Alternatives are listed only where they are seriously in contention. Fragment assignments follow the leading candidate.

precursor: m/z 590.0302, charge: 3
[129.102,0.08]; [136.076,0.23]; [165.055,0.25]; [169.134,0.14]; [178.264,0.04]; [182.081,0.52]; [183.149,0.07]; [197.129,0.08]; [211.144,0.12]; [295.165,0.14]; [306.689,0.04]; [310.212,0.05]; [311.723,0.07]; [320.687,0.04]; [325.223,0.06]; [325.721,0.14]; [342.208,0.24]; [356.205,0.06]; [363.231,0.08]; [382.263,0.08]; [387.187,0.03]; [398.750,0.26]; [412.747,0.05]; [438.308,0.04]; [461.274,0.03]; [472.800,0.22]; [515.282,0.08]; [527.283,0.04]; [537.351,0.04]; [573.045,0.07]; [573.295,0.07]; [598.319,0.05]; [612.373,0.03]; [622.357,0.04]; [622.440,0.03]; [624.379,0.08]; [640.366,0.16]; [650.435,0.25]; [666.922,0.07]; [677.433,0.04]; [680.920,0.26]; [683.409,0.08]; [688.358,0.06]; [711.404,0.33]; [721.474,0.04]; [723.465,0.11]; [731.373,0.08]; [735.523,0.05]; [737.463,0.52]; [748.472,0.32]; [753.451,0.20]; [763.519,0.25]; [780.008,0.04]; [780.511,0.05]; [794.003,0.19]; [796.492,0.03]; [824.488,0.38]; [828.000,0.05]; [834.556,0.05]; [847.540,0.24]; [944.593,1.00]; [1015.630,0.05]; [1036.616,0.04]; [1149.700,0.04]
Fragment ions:
182.081 y1 +Y
295.165 y2 +I
677.433 y5 +RLL
748.472 y6 +A
847.540 y7 +V
944.593 y8 +P
472.800 y8 2+
1015.630 y9 +A
828.000 y15 2+
211.144 b2 +IP
310.212 b3 +V
438.308 b4 +K
640.366 b6 +SD
320.687 b6 2+
753.451 b7 +I
824.488 b8 +A
412.747 b8 2+
461.274 b9 2+ +P
624.379 b12 2+ +VAR
680.920 b13 2+ +L
737.463 b14 2+ +L
794.003 b15 2+ +I
622.357 b6-H2O
183.149 a2
612.373 a6
796.492 a8
169.134 int. PV-CO
197.129 int. PV
325.223 int. PVK
387.187 int. SDIA
527.283 int. PVKSD
537.351 int. PVARL
650.435 int. PVARLL
136.076 immonium Y
Assignment: IPVKSDIAPVARLLIY 99%
Mods: none
Formula: C84H142N20O21
Explained intensity: 66%
Bond coverage: 14 of 15
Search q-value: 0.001
Precursor neutral mass: 1767.069 Da
Residues the ladder does not order: S5-D6

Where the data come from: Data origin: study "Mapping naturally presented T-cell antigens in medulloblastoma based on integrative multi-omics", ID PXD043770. Derived from Homo sapiens. Recorded for this sample: material: brain tumor tissue; clinical group: medulloblastoma; extract: HLA class II immunoprecipitation (Tü39 and L243). Peptides analyzed as is, no protease digest. Data were collected with HCD fragmentation on Orbitrap Fusion Lumos.